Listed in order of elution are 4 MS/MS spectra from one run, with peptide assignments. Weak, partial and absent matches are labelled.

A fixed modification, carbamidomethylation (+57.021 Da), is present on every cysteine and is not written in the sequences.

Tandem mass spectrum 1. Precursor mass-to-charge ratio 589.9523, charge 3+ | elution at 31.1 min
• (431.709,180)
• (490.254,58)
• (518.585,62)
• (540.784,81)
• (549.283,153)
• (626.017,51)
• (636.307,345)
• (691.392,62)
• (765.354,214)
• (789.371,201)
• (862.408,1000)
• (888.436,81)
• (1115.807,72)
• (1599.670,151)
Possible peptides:
1. ARS(ph)LPTTVPESPNYR (0.65)
2. ARSLPT(ph)TVPESPNYR (0.20)
The site of the modification is ambiguous.
Peak annotations, taking the likeliest candidate:
| m/z | ion |
|---|---|
| 549.283 | y4 |
| 636.307 | y5 |
| 765.354 | y6 |
| 862.408 | y7 |
| 431.709 | y7^2+ |
| 789.371 | b7-18 |
| 888.436 | b8-18 |

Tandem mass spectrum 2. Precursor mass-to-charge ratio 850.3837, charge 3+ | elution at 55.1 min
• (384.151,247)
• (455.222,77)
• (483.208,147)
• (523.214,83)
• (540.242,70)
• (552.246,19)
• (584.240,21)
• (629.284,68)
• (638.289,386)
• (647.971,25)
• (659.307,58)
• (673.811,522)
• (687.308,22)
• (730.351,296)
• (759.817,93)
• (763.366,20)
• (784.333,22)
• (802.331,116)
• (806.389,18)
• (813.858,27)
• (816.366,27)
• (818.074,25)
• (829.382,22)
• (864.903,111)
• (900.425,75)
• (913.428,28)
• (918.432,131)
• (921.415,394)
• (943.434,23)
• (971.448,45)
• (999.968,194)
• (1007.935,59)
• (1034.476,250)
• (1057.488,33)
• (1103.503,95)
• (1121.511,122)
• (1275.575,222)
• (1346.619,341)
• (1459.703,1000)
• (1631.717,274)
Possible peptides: unidentified

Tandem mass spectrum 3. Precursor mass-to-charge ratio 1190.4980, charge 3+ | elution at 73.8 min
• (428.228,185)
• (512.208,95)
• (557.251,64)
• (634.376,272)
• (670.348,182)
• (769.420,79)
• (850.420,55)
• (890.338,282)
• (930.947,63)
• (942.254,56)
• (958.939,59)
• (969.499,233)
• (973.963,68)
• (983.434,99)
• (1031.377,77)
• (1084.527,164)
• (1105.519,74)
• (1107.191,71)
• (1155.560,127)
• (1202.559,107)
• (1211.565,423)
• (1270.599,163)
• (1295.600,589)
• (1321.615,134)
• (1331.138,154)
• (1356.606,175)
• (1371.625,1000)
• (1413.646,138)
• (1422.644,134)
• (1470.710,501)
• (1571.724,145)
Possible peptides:
1. ATSSS(ph)NPSS(ph)PAPDWYKDFVTDADAEVLEHSGK with an M+1 precursor (0.15)
2. ATSS(ph)SNPSS(ph)PAPDWYKDFVTDADAEVLEHSGK with an M+1 precursor (0.15)
3. ATS(ph)SSNPSS(ph)PAPDWYKDFVTDADAEVLEHSGK with an M+1 precursor (0.15)
4. ATSSSNPS(ph)S(ph)PAPDWYKDFVTDADAEVLEHSGK with an M+1 precursor (0.10)
The site of the modification is ambiguous.
Peak annotations, taking the likeliest candidate:
| m/z | ion |
|---|---|
| 428.228 | y4 |
| 670.348 | y6 |
| 769.420 | y7 |
| 969.499 | y9 |
| 1084.527 | y10 |
| 1155.560 | y11 |
| 1270.599 | y12 |
| 1371.625 | y13 |
| 1470.710 | y14 |
| 930.947 | y17^2+ |
| 1105.519 | y19^2+ |
| 1211.565 | y21^2+ |
| 1295.600 | y23^2+ |
| 1422.644 | y25^2+ |
| 1202.559 | y21-18^2+ |
| 1413.646 | y25-18^2+ |

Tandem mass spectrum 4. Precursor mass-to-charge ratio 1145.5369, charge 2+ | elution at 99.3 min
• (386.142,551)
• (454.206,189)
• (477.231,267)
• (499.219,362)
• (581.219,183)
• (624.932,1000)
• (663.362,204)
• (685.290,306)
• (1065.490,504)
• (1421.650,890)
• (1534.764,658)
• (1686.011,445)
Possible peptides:
1. (carb)-NNNIDAAIENIENMLTSENK (0.40)
Peak annotations:
| m/z | ion |
|---|---|
| 477.231 | y4 |
| 1065.490 | y9 |
| 1421.650 | y12 |
| 386.142 | b3 |
| 685.290 | b6 |

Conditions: The specimen is from Homo sapiens. Sample conditions: strain: HL-60; material: acute myeloid leukaemia cell line cells; health: acute myeloid leukaemia; treatment: cytarabine; dose: 2 µM; time: 2 h; extract: phosphopeptide enrichment (TiO2). Digestion: trypsin. Instrument | Q Exactive.